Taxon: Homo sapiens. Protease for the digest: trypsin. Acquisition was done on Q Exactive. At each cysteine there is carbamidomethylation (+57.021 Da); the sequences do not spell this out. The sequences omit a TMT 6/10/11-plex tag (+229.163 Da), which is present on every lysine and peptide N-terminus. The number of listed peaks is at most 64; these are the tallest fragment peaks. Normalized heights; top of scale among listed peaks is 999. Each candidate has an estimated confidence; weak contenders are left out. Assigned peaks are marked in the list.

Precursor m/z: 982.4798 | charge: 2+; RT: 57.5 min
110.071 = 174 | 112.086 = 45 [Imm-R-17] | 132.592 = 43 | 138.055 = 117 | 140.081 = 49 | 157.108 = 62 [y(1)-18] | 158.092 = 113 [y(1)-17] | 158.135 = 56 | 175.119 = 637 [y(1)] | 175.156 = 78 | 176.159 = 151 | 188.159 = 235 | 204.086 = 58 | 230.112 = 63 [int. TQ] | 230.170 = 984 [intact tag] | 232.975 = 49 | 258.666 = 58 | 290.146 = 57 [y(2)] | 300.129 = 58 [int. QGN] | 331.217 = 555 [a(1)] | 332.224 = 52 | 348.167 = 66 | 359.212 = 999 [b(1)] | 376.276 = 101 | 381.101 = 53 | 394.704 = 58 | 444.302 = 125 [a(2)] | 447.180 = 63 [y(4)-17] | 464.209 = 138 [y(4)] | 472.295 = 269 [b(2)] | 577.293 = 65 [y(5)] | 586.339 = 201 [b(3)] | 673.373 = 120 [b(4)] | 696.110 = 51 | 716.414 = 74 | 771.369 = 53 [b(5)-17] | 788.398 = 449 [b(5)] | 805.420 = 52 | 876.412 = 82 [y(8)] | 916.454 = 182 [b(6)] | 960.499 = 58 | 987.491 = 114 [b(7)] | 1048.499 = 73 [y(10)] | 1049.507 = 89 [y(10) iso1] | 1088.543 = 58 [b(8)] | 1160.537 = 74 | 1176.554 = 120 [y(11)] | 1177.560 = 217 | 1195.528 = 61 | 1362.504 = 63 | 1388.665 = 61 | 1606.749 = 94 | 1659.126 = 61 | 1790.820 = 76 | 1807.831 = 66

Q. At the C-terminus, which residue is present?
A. R = arginine.

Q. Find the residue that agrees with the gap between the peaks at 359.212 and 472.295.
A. A difference of 113.083 is observed; it matches leucine or isoleucine (L/I), residue mass 113.084.

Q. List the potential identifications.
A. {"EINSDQATQGNISSDR": "99%"}

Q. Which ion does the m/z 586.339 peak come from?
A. Ion: b(3). m/z: 586.339. Corresponds to the first 3 residues (EIN), charge 1+.